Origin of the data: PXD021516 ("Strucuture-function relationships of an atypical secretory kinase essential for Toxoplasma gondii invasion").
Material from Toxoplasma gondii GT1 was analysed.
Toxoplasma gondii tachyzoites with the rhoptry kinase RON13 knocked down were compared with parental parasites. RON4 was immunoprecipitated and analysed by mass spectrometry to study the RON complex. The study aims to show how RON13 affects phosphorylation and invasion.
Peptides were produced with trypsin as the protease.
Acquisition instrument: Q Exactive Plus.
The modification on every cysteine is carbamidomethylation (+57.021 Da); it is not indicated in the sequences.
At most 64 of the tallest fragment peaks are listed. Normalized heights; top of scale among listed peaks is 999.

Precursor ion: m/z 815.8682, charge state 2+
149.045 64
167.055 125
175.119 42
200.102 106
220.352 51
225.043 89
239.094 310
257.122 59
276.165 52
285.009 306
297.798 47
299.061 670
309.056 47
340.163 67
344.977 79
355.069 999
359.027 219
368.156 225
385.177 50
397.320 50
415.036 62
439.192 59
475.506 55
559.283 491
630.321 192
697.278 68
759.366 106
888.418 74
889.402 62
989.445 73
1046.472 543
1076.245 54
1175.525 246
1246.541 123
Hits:
* GAAANAEGTEEAPGETR: secure
Modifications: none; Elemental formula: C64H103N21O29; Mass error: -0.7 ppm; Share of listed intensity explained: 42%; Cleavages seen: 11 of 16; Species: Toxoplasma gondii; Order taken from the database: G1-A3, A4-N5, P13-E15
Fragment annotation: 175.119 -> y1, 200.102 -> b3, 257.122 -> internal-AAN, 276.165 -> y2, 368.156 -> b5-17, 385.177 -> b5, 439.192 -> b6-17, 559.283 -> y5, 630.321 -> y6, 759.366 -> y7, 888.418 -> y8, 989.445 -> y9, 1046.472 -> y10, 1175.525 -> y11, 1246.541 -> y12